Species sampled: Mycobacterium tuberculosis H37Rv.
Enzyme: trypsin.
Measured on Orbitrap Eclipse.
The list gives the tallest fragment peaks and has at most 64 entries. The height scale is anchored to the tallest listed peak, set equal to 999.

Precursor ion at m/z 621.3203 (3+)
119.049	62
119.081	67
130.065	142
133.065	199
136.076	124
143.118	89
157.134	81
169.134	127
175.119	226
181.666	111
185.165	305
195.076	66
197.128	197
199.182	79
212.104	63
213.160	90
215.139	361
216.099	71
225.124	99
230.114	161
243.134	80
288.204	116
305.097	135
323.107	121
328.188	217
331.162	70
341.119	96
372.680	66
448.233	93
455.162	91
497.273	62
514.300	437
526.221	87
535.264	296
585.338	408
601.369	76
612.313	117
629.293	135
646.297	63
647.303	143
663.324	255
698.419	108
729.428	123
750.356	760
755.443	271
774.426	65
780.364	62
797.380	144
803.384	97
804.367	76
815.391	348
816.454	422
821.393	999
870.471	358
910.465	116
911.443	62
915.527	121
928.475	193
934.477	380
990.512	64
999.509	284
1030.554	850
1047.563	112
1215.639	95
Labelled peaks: 175.119 y1, 212.104 b2-H2O, 216.099 int. QS, 230.114 b2, 331.162 b3, 448.233 y3, 535.264 y4, 629.293 b6-H2O, 646.297 y5-NH3, 647.303 b6, 663.324 y5, 750.356 y6, 797.380 b8-H2O, 803.384 y7-H2O, 804.367 y7-NH3, 815.391 b8, 821.393 y7, 910.465 b9-H2O, 911.443 b9-NH3, 928.475 b9, 934.477 y8, 1047.563 y9
Likeliest peptide: TQTTQSPALIASQSSWR (near certain)
Calculated monoisotopic mass: 1860.9330 Da | Backbone bonds with an ion: 11 of 16 | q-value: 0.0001 | Organism: Mycobacterium tuberculosis | Stretches of unproven order: T1-Q2, T4-S6, P7-A8, S15-W16
Further peaks fit a co-eluting peptide: LVDVSQDVIVR (2+), giving 213.160 b2, 328.188 b3, 601.369 y5, 729.428 y6, 915.527 y8, 1030.554 y9